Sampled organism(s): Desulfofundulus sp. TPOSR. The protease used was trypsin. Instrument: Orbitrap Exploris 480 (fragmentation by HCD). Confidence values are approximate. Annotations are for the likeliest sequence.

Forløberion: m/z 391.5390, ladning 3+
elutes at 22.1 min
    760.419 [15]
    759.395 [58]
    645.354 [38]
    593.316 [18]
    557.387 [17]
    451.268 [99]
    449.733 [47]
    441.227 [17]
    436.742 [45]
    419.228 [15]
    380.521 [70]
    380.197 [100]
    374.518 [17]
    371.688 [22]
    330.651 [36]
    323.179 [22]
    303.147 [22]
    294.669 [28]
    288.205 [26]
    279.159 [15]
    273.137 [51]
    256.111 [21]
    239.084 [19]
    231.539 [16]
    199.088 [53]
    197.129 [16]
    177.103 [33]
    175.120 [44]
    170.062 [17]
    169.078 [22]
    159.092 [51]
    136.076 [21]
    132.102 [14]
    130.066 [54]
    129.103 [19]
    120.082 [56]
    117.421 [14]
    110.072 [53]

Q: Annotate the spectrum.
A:
ion	m/z
y(6)^2+	380.197
y(3)	451.268
y(6)	759.395
H immonium	110.072
a(2)	273.137
W immonium	159.092
y(7)^2+	436.742
y(1)	175.120
y(5)	645.354
y(4)^2+	294.669
y(2)	288.205
y(6)-17^2+	371.688
y(5)^2+	323.179
Y immonium	136.076

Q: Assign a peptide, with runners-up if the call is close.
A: NWLNGHYIR (confidence 99%)

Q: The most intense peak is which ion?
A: m/z 380.197: y(6)^2+, the last 6 residues (NGHYIR), charge 2+.

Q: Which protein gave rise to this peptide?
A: Glutamate--tRNA ligase (gltX, A0A1M6G3F8, Desulfofundulus thermosubterraneus), residues 319 to 327; it is shared, with other genes numbering 1.

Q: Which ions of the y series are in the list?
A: y1, y2, y3, y4, y5, y6 and y7.